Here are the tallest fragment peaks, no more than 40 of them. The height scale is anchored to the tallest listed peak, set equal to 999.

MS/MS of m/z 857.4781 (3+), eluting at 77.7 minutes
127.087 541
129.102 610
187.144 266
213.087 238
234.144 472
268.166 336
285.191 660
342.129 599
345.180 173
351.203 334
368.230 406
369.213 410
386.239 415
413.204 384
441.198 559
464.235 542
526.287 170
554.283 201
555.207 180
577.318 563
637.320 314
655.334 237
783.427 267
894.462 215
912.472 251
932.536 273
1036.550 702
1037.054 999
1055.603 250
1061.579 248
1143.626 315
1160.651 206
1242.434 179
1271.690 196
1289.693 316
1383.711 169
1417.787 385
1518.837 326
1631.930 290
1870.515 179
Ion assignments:
1037.054,y18++ iso1
1036.550,y18++
285.191,b2
129.102,a1
342.129,PDE internal
577.318,y5
441.198,PDEV internal
464.235,y4
234.144,y2
386.239,b3
369.213,b3-NH3
368.230,b3-H2O
1417.787,y12
268.166,b2-NH3
1518.837,y13
1289.693,y11
1143.626,y20++
1631.930,y14
932.536,y8
1061.579,y9
213.087,PD internal
655.334,PDEVLT internal
1160.651,y10
554.283,PDEVL internal
1271.690,y11-H2O
345.180,y3-H2O
Assignment: [Carbamyl]-LKTLPDEVLTKEVEELILTESK (0.98)
PTMs: carbamylation on the N-terminus
Chemical formula: C114H196N26O40
Share of listed intensity explained: 74%
Bonds covered: 13 of 21
Protein match: Apoptosis inhibitor 5 (API5, Q9BZZ5)
Organism: Homo sapiens
Order not shown by the fragments: L1-K2, P5-V8, E15-I17, T19-E20, S21-K22

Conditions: Sample species: Homo sapiens. Conditions of this sample: clinical group: histologically normal; time: fetal; material: ovary; extract: basic reversed-phase peptide fractionation; method: basic reversed-phase fractionation, LTQ Orbitrap Elite; fraction: 24. Digestion: trypsin. These are HCD spectra.